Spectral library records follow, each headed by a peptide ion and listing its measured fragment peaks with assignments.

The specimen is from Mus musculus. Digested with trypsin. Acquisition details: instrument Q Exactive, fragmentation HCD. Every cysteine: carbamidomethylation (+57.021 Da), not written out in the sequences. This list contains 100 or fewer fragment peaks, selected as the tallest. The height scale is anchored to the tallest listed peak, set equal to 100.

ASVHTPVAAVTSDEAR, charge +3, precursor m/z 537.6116
mass=115.087;height=8
mass=119.049;height=6
mass=120.081;height=36
mass=129.103;height=69
mass=130.086;height=17
mass=130.096;height=6
mass=136.076;height=100
mass=141.103;height=5
mass=143.082;height=8
mass=143.118;height=23
mass=147.113;height=38
mass=155.082;height=13
mass=159.077;height=7 [b(2)+]
mass=159.114;height=6
mass=161.092;height=7
mass=166.087;height=8
mass=171.077;height=8
mass=171.113;height=6
mass=173.129;height=12
mass=175.119;height=26 [y(1)+]
mass=185.165;height=7
mass=186.124;height=6
mass=187.108;height=5
mass=189.087;height=6
mass=191.085;height=15
mass=197.129;height=9
mass=199.108;height=15
mass=199.181;height=13
mass=201.124;height=19
mass=204.135;height=14
mass=215.138;height=6
mass=219.080;height=16
mass=223.108;height=12
mass=223.155;height=5
mass=227.103;height=10
mass=229.119;height=8
mass=239.113;height=9
mass=244.093;height=5
mass=246.156;height=14 [y(2)+]
mass=251.152;height=13
mass=254.151;height=9
mass=257.141;height=7
mass=261.160;height=8
mass=275.171;height=11
mass=276.174;height=17
mass=282.145;height=17
mass=285.136;height=11
mass=294.182;height=28
mass=299.063;height=14
mass=300.156;height=14
mass=308.164;height=5
mass=309.167;height=7
mass=319.174;height=6
mass=332.693;height=8
mass=345.697;height=6
mass=350.193;height=6
mass=356.686;height=7
mass=371.189;height=7
mass=372.196;height=8
mass=373.207;height=9 [b(8)-H2O++]
mass=375.199;height=11 [y(3)+]
mass=382.211;height=10 [b(8)++]
mass=395.211;height=5 [b(4)+]
mass=403.348;height=6
mass=424.240;height=7
mass=439.229;height=6
mass=440.711;height=22
mass=464.745;height=9
mass=490.229;height=16 [y(4)+]
mass=496.254;height=30 [b(5)+]
mass=505.274;height=19
mass=520.252;height=7
mass=568.322;height=21
mass=574.141;height=7
mass=577.255;height=42 [y(5)+]
mass=578.267;height=9
mass=612.386;height=32
mass=629.286;height=7
mass=630.319;height=8
mass=637.316;height=8
mass=654.322;height=21
mass=660.307;height=6 [y(6)-H2O+]
mass=678.308;height=63 [y(6)+]
mass=703.387;height=16
mass=722.836;height=17
mass=731.384;height=19
mass=740.444;height=11
mass=745.397;height=10 [b(8)-H2O+]
mass=763.408;height=17 [b(8)+]
mass=775.395;height=7
mass=777.376;height=13 [y(7)+]
mass=780.366;height=9
mass=800.388;height=14
mass=832.328;height=7
mass=834.453;height=30 [b(9)+]
mass=848.419;height=16 [y(8)+]
mass=855.471;height=22
mass=880.415;height=25
mass=936.490;height=14
mass=1176.750;height=8
Confidence: 99%

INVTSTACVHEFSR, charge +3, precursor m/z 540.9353
mass=120.081;height=100 [Imm-F]
mass=129.103;height=40
mass=129.111;height=7
mass=130.087;height=23
mass=131.119;height=6
mass=133.043;height=10 [Imm-C(cam)]
mass=133.061;height=22
mass=134.045;height=6
mass=136.076;height=51
mass=141.103;height=11
mass=147.113;height=46
mass=161.092;height=9
mass=165.103;height=63
mass=169.098;height=6
mass=171.077;height=10
mass=173.129;height=12
mass=175.120;height=23 [y(1)+]
mass=183.113;height=18
mass=183.150;height=15
mass=185.056;height=12
mass=185.165;height=9
mass=186.124;height=24
mass=189.088;height=13
mass=191.118;height=9
mass=199.181;height=34
mass=201.124;height=15
mass=205.082;height=8
mass=211.108;height=13 [b(2)-NH3+]
mass=211.145;height=8
mass=214.118;height=7
mass=215.140;height=9
mass=218.150;height=16
mass=219.151;height=8
mass=221.104;height=8
mass=223.156;height=8
mass=228.135;height=56 [b(2)+]
mass=242.081;height=7
mass=242.113;height=8
mass=246.182;height=25
mass=248.070;height=9
mass=249.099;height=39
mass=251.151;height=7
mass=256.093;height=15
mass=259.108;height=14
mass=260.198;height=7
mass=265.119;height=15
mass=267.151;height=15
mass=272.126;height=7
mass=276.066;height=16
mass=276.133;height=24
mass=295.144;height=24
mass=308.106;height=9
mass=329.147;height=6
mass=340.200;height=10
mass=401.716;height=9
mass=402.219;height=17
mass=402.717;height=19
mass=409.222;height=11 [y(3)+]
mass=415.699;height=7
mass=468.898;height=14
mass=479.207;height=6
mass=503.233;height=11 [y(8)++]
mass=531.776;height=8
mass=535.261;height=7 [parent-NH3+++]
mass=538.268;height=14 [y(4)+]
mass=553.758;height=10 [y(9)++]
mass=567.761;height=7
mass=592.289;height=8
mass=593.292;height=12
mass=597.273;height=28 [y(10)++]
mass=601.275;height=8
mass=604.347;height=7
mass=615.388;height=6
mass=624.305;height=7
mass=645.340;height=8
mass=647.800;height=16 [y(11)++]
mass=648.298;height=22 [y(11)++ isotope]
mass=675.321;height=26 [y(5)+]
mass=682.351;height=9
mass=688.838;height=7
mass=697.331;height=10 [y(12)++]
mass=697.832;height=12 [y(12)++ isotope]
mass=703.342;height=11
mass=718.391;height=13
mass=732.376;height=10
mass=745.361;height=6 [y(13)-H2O++]
mass=754.359;height=11 [y(13)++]
mass=770.436;height=10
mass=771.441;height=18
mass=774.387;height=11 [y(6)+]
mass=783.443;height=13
mass=802.422;height=16
mass=803.425;height=73
mass=804.425;height=83
mass=829.450;height=8
mass=857.614;height=6
mass=934.415;height=22 [y(7)+]
mass=1005.459;height=16 [y(8)+]
mass=1193.556;height=8 [y(10)+]
mass=1294.585;height=9 [y(11)+]
Confidence: 99%

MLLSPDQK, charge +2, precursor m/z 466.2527
mass=69.070;height=2
mass=70.066;height=15 [Imm-P]
mass=72.077;height=1
mass=72.081;height=27
mass=74.060;height=4
mass=76.376;height=1
mass=84.045;height=5 [Imm-Q-NH3]
mass=84.081;height=10 [Imm-K-NH3]
mass=86.097;height=95 [Imm-L/I]
mass=87.056;height=3
mass=88.040;height=2 [Imm-D]
mass=92.165;height=2
mass=92.170;height=1
mass=101.071;height=4 [Imm-Q]
mass=102.056;height=4
mass=104.053;height=43 [Imm-M]
mass=104.060;height=2
mass=110.072;height=6
mass=115.087;height=1
mass=120.081;height=12
mass=127.087;height=2
mass=129.066;height=1
mass=129.103;height=12 [y(1)-H2O+]
mass=130.087;height=5 [y(1)-NH3+]
mass=136.076;height=10
mass=143.118;height=5
mass=147.113;height=9 [y(1)+]
mass=157.097;height=2 [internal SP-CO]
mass=157.134;height=4
mass=169.097;height=1
mass=171.113;height=2
mass=172.116;height=26
mass=173.091;height=1
mass=173.116;height=1
mass=173.130;height=7 [internal LS-CO]
mass=175.119;height=5
mass=177.102;height=2
mass=183.113;height=1 [internal LS-H2O]
mass=185.092;height=2 [internal SP]
mass=185.130;height=2
mass=185.165;height=34
mass=187.108;height=12
mass=187.145;height=4
mass=189.087;height=2
mass=197.129;height=2
mass=199.180;height=4 [internal LL-CO]
mass=201.124;height=8 [internal LS]
mass=203.122;height=1
mass=213.088;height=5 [internal PD]
mass=213.160;height=13
mass=215.104;height=2
mass=215.139;height=4
mass=217.081;height=1
mass=217.137;height=100 [a(2)+]
mass=219.133;height=2
mass=227.176;height=3 [internal LL]
mass=230.114;height=1
mass=237.124;height=1
mass=240.134;height=2
mass=243.134;height=1
mass=244.129;height=3 [y(4)++]
mass=245.132;height=31 [b(2)+]
mass=257.161;height=6 [y(2)-H2O+]
mass=258.145;height=11 [y(2)-NH3+]
mass=261.156;height=2
mass=275.172;height=16 [y(2)+]
mass=276.154;height=1
mass=283.143;height=1
mass=300.121;height=1 [internal SPD]
mass=341.145;height=5 [internal PDQ]
mass=358.216;height=4 [b(3)+]
mass=384.185;height=1
mass=387.197;height=2
mass=390.199;height=3 [y(3)+]
mass=406.210;height=2
mass=407.194;height=1
mass=428.180;height=2 [internal SPDQ]
mass=430.279;height=1
mass=446.192;height=1
mass=469.239;height=2 [y(4)-H2O+]
mass=470.223;height=2 [y(4)-NH3+]
mass=475.289;height=2
mass=487.253;height=28 [y(4)+]
mass=521.240;height=1
mass=523.253;height=1
mass=541.262;height=2
mass=556.280;height=2
mass=557.263;height=1 [y(5)-NH3+]
mass=574.285;height=22 [y(5)+]
mass=584.268;height=1
mass=604.337;height=2
mass=608.272;height=6
mass=619.343;height=2
mass=669.357;height=3 [y(6)-H2O+]
mass=687.369;height=30 [y(6)+]
mass=703.346;height=1
mass=717.410;height=2
mass=721.357;height=25
mass=800.453;height=7 [y(7)+]
mass=820.423;height=5
Confidence: 99%

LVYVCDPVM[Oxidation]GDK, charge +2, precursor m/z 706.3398
mass=101.072;height=13
mass=101.859;height=12
mass=102.056;height=16
mass=120.081;height=17
mass=129.102;height=32 [y(1)-H2O+]
mass=133.043;height=16 [Imm-C(cam)]
mass=136.076;height=72 [Imm-Y]
mass=141.365;height=12
mass=147.113;height=15 [y(1)+]
mass=172.358;height=14
mass=185.165;height=100 [a(2)+]
mass=195.704;height=13
mass=213.160;height=100 [b(2)+]
mass=235.144;height=61 [internal VY-CO]
mass=263.139;height=36 [internal VY]
mass=349.102;height=15
mass=376.223;height=46 [b(3)+]
mass=598.317;height=27 [y(6)-CH4SO+]
mass=662.318;height=44 [y(6)+]
mass=754.977;height=15
mass=777.348;height=20 [y(7)+]
mass=937.367;height=51 [y(8)+]
mass=1199.503;height=35 [y(10)+]
Confidence: 99%

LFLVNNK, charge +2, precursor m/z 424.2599
mass=60.045;height=11
mass=70.066;height=21
mass=71.086;height=7
mass=72.077;height=2
mass=72.081;height=81 [Imm-V]
mass=72.086;height=2
mass=74.061;height=2
mass=84.045;height=4
mass=84.081;height=15 [Imm-K-NH3]
mass=85.102;height=4
mass=86.097;height=100 [Imm-L/I]
mass=87.056;height=2 [Imm-N]
mass=88.040;height=1
mass=91.055;height=1
mass=92.168;height=6
mass=93.441;height=1
mass=101.072;height=4
mass=102.055;height=3
mass=104.054;height=2
mass=110.072;height=5
mass=112.076;height=1
mass=115.087;height=2
mass=117.066;height=6
mass=119.050;height=2
mass=120.081;height=46 [Imm-F]
mass=129.103;height=23 [y(1)-H2O+]
mass=130.087;height=7 [y(1)-NH3+]
mass=136.076;height=45
mass=143.082;height=2
mass=143.118;height=7
mass=145.061;height=10
mass=147.045;height=4
mass=147.113;height=15 [y(1)+]
mass=155.071;height=8
mass=157.097;height=2
mass=157.134;height=2
mass=159.113;height=1
mass=171.113;height=3
mass=173.129;height=5
mass=174.799;height=1
mass=175.119;height=5
mass=183.149;height=2
mass=185.093;height=1
mass=185.130;height=2
mass=185.165;height=3 [internal LV-CO]
mass=187.109;height=2
mass=187.144;height=1
mass=197.129;height=1
mass=199.108;height=2
mass=201.124;height=7
mass=211.145;height=3
mass=213.087;height=4
mass=213.160;height=3 [internal LV]
mass=214.121;height=1 [internal VN]
mass=216.133;height=2
mass=219.079;height=3
mass=226.119;height=2
mass=229.094;height=3 [internal NN]
mass=233.129;height=2
mass=233.165;height=45 [a(2)+]
mass=244.130;height=6 [y(2)-NH3+]
mass=244.166;height=3
mass=249.162;height=2
mass=256.166;height=1
mass=258.145;height=2
mass=260.198;height=7
mass=261.159;height=19 [b(2)+]
mass=272.163;height=3
mass=288.204;height=1
mass=298.788;height=1
mass=301.699;height=1
mass=324.229;height=2
mass=325.190;height=1
mass=327.206;height=1 [internal LVN]
mass=331.234;height=4
mass=339.203;height=1
mass=341.145;height=2
mass=341.711;height=9
mass=343.199;height=4
mass=358.173;height=4 [y(3)-NH3+]
mass=370.215;height=1
mass=375.199;height=12 [y(3)+]
mass=378.242;height=2
mass=402.272;height=4
mass=470.335;height=9
mass=474.270;height=10 [y(4)+]
mass=480.327;height=2
mass=514.295;height=1
mass=515.357;height=4
mass=536.303;height=1
mass=570.319;height=1 [b(5)-NH3+]
mass=585.365;height=2
mass=587.354;height=21 [b(5)+]
mass=602.389;height=23
mass=621.308;height=3
mass=682.414;height=5
mass=701.458;height=2
mass=702.463;height=2
mass=734.423;height=8 [y(6)+]
mass=758.474;height=3
Confidence: 99%

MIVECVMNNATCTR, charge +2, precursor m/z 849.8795
mass=128.406;height=4
mass=144.583;height=4
mass=172.116;height=15
mass=175.118;height=16 [y(1)+]
mass=201.123;height=10 [internal VE-CO]
mass=217.137;height=100 [a(2)+]
mass=229.119;height=19 [internal VE]
mass=232.112;height=6
mass=240.183;height=6
mass=245.133;height=97 [b(2)+]
mass=276.168;height=7 [y(2)+]
mass=283.100;height=6
mass=290.081;height=7 [internal EC]
mass=298.143;height=8
mass=342.206;height=8
mass=344.199;height=31 [b(3)+]
mass=379.313;height=8
mass=389.150;height=29 [internal VEC]
mass=403.417;height=8
mass=436.198;height=26 [y(3)+]
mass=445.249;height=8
mass=537.248;height=27 [y(4)+]
mass=608.285;height=26 [y(5)+]
mass=714.937;height=10
mass=722.325;height=19 [y(6)+]
mass=732.343;height=13 [b(6)+]
mass=836.370;height=51 [y(7)+]
mass=967.408;height=83 [y(8)+]
mass=1066.469;height=44 [y(9)+]
mass=1067.487;height=20
mass=1226.505;height=63 [y(10)+]
mass=1355.550;height=60 [y(11)+]
mass=1454.620;height=28 [y(12)+]
mass=1455.615;height=30 [y(12)+ isotope]
Confidence: 99%